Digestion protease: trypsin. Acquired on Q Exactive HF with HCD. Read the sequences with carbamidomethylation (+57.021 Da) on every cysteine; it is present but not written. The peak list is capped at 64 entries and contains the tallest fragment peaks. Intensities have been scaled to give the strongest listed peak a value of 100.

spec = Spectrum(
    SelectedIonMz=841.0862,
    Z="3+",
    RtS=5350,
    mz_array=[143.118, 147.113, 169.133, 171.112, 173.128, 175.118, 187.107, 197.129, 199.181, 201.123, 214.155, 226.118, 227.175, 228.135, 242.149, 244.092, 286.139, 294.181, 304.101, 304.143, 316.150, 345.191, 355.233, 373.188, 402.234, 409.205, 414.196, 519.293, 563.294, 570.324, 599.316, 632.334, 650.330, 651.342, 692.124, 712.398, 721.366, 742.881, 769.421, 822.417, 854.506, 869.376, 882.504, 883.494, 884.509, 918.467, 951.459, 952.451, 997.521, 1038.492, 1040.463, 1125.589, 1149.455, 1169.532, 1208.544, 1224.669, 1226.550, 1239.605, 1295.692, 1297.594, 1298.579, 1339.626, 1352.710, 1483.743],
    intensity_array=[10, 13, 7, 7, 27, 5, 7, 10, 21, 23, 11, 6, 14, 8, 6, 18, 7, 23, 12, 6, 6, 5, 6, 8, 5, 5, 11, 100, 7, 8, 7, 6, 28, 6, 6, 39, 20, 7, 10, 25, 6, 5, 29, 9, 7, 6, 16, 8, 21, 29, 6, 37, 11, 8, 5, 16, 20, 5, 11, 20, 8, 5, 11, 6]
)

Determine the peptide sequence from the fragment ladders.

The precursor appears at m/z 841.0862 with charge 3+; its neutral mass is 2520.237 Da.

y series, read from the C-terminus, beginning at water plus a proton (19.018):
y1 147.113: +128.095 = K
y2 294.181: +147.068 = F
y(n) 519.293: +225.112 = tentatively P + Q, order unknown
y(n) 650.330: +131.037 = M
y(n) 721.366: +71.036 = A
y(n) 822.417: +101.051 = T
y(n) 951.459: +129.042 = E
y(n) 1038.492: +87.033 = S
y(n) 1169.532: +131.040 = M
y(n) 1226.550: +57.018 = G
y(n) 1297.594: +71.044 = A
Last y ion to MH+: 1223.65 = a gap of unknown composition

b ions, from the N-terminus, starting at a proton (1.007):
b(n) 599.316: +598.309 = a gap of unknown composition
b(n) 712.398: +113.082 = L/I
b(n) 769.421: +57.023 = G
b(n) 882.504: +113.083 = L/I
b(n) 997.521: +115.017 = D
b(n) 1125.589: +128.068 = Q
b(n) 1224.669: +99.080 = V
b(n) 1295.692: +71.023 = A
b(n) 1352.710: +57.018 = G
b(n) 1483.743: +131.033 = M

Result: [gap 598.309]LGLDQVAGMSETAM[gap 225.112]FK, incomplete where a mass is shown. Read L as L or I.

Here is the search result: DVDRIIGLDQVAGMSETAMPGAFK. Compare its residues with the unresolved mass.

598.309 = DVDRI (calculated 598.307)
225.112 = PGA (calculated 225.111)
The peptide's calculated mass is 2520.235 Da.

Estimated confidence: 99%
Fragment matches: 147.113 (y1), 294.181 (y2), 519.293 (y5), 650.330 (y6), 721.366 (y7), 822.417 (y8), 951.459 (y9), 1038.492 (y10), 1169.532 (y11), 1226.550 (y12), 1297.594 (y13), 599.316 (b5), 712.398 (b6), 769.421 (b7), 882.504 (b8), 997.521 (b9), 1125.589 (b10), 563.294 (b10^2+), 1224.669 (b11), 1295.692 (b12), 1352.710 (b13), 1483.743 (b14), 1208.544 (y12-H2O), 187.107 (a2), 854.506 (a8), 143.118 (internal IG-CO), 171.112 (internal IG), 199.181 (internal II-CO), 226.118 (internal PGA), 227.175 (internal II), 228.135 (internal QV), 244.092 (internal DQ), 286.139 (internal GLD), 373.188 (internal PGAF), 414.196 (internal GLDQ)